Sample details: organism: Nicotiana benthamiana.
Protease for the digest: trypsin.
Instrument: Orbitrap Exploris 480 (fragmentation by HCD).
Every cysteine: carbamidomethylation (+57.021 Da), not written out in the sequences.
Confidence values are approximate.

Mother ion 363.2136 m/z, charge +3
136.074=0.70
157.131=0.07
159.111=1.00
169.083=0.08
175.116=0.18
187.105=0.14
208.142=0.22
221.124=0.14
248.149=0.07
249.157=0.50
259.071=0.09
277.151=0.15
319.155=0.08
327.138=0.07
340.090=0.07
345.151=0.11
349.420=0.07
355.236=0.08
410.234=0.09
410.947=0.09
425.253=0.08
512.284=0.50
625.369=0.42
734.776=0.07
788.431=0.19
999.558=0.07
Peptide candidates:
- SVLYISLHR - 99%
Modifications: none
Molecular formula: C50H82N14O13
Share of listed intensity explained: 73%
Cleavages seen: 6 of 8
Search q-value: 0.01
Measured neutral mass: 1086.619 Da
Fragment assignments: a2 (159.111), imm(Y) (136.074), int(LY-28) (249.157), y4 (512.284), y5 (625.369), y6 (788.431), y1 (175.116), int(LY) (277.151), b2 (187.105), y3 (425.253)